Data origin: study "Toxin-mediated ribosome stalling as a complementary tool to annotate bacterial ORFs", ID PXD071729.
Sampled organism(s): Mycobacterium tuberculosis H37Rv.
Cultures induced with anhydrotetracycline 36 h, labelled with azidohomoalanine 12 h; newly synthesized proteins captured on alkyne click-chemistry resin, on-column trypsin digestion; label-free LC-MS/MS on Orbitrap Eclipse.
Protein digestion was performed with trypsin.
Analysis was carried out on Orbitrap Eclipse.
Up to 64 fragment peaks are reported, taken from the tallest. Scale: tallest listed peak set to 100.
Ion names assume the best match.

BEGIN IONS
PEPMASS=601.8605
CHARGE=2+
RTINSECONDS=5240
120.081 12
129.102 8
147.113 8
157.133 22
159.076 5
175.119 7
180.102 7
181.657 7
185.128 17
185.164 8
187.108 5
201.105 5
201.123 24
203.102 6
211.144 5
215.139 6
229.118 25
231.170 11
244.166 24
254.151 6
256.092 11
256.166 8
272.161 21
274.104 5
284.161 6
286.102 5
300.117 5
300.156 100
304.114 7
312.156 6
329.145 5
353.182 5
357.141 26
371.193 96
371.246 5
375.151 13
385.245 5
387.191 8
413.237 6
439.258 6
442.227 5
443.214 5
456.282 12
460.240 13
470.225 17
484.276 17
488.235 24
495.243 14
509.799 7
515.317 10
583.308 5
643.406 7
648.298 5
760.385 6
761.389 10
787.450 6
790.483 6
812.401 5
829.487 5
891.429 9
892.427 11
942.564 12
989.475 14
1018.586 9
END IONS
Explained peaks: 147.113 [y1], 515.317 [y5], 643.406 [y6], 790.483 [y7], 1018.586 [y9], 509.799 [y9 2+], 185.128 [b2], 300.156 [b3], 413.237 [b4], 129.102 [y1-H2O], 157.133 [a2], 272.161 [a3], 385.245 [a4], 120.081 [F immonium]
Peptide candidates:
* AIDLFKPLASK [firm]
Modified residues: none | Elemental formula: C57H95N13O15 | Matched intensity: 30% | Bonds covered: 6 of 10 | Organism: Mycobacterium tuberculosis | Observed mass: 1201.706 Da